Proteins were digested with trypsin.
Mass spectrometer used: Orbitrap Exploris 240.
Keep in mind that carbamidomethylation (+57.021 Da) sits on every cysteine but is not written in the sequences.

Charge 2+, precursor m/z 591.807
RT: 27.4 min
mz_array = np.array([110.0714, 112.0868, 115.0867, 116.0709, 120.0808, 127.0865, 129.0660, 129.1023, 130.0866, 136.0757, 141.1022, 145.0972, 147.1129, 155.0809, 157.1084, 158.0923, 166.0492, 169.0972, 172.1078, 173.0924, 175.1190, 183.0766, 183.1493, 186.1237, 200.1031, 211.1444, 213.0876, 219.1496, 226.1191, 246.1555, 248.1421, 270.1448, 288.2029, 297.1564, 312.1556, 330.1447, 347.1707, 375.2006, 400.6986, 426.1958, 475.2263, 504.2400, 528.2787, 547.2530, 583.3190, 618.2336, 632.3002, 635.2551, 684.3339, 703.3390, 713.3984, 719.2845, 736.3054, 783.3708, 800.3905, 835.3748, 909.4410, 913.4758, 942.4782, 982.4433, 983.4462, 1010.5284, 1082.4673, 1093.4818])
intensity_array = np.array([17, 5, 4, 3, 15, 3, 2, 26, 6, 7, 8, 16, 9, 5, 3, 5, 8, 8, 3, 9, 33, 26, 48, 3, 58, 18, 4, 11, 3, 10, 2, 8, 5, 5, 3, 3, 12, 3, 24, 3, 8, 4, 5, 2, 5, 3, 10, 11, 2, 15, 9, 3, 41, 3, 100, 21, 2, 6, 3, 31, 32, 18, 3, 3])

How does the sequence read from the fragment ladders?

Neutral mass 1181.599 Da (precursor m/z 591.807, 2+).

Here is the y series, read from the C-terminus and starting from water plus a proton (19.018):
y1 175.1190: +156.1012 = R
y2 246.1555: +71.0365 = A
y3 375.2006: +129.0451 = E
y4 504.2400: +129.0394 = E
y5 632.3002: +128.0602 = Q
y6 703.3390: +71.0388 = A
y7 800.3905: +97.0515 = P
y8 913.4758: +113.0853 = L/I
y9 1010.5284: +97.0526 = P
From the final y ion to the whole peptide (MH+): 172.08 = possibly A + T

b ladder from the N-terminus, baseline proton = 1.007:
b2 173.0924: +172.0851 = possibly A + T
b3 270.1448: +97.0524 = P

Partial sequence: <172.0851>PLPAQEEAR. L stands for leucine or isoleucine, which have the same mass.

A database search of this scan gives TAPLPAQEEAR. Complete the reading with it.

172.0851 = TA (calculated 172.085)
Whole peptide: calculated 1181.604 Da, measured 1181.599.

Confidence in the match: high
Peak annotations:
112.0868  imm. R-NH3
145.0972  a2
155.0809  b2-H2O
157.1084  y1-H2O
158.0923  y1-NH3
173.0924  b2
175.1190  y1
246.1555  y2
270.1448  b3
297.1564  internal PAQ
375.2006  y3
400.6986  y7++
426.1958  internal PAQE
504.2400  y4
632.3002  y5
703.3390  y6
783.3708  y7-NH3
800.3905  y7
913.4758  y8
1010.5284  y9
Apparently also in the isolation window: AQFVTCGQDR, 2+, precursor 591.27. Ions: b2 200.1031, b3 347.1707, y4 475.2263, y5 635.2551, y6 736.3054, y7 835.3748, y8 982.4433